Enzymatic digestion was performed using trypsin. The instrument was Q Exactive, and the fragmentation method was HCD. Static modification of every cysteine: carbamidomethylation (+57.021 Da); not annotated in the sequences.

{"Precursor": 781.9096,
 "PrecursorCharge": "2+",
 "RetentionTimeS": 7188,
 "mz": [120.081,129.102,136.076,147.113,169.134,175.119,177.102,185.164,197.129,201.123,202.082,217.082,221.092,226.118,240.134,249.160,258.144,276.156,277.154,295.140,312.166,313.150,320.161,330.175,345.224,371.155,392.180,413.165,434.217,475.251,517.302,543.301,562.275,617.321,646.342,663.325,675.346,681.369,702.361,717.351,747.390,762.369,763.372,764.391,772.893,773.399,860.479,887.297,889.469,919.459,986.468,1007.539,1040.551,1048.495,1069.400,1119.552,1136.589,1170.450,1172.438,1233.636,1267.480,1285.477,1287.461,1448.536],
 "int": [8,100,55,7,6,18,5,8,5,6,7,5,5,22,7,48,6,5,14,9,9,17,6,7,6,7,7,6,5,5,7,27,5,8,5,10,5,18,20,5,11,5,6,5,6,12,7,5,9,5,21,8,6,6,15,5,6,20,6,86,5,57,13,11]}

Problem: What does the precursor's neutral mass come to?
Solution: It comes to 1561.805 Da, via (m/z − 1.00728) × 2.

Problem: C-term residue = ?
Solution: Lysine, K.

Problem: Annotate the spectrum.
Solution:
- 120.081: immonium F
- 129.102: y1-18
- 147.113: y1
- 202.082: b2
- 258.144: y2-18
- 276.156: y2
- 312.166: b3-18
- 313.150: b3-17
- 330.175: b3
- 517.302: y4
- 617.321: y10^2
- 646.342: y5
- 681.369: y11^2
- 747.390: y6
- 772.893: prec-18^2
- 773.399: prec-17^2
- 860.479: y7
- 1007.539: y8
- 1119.552: y9-17
- 1136.589: y9
- 1233.636: y10

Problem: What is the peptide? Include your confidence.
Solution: SNKPEFITEIQEK (confidence 99%)

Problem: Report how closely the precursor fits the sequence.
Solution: The calculated m/z comes out at 781.9067, for an error of +3.7 ppm.

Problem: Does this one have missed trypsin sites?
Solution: Count: 0.

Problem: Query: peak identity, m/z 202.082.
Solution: Identity of m/z 202.082: b2 - the first 2 residues (SN), charge 1+.

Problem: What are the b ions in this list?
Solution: b2 and b3.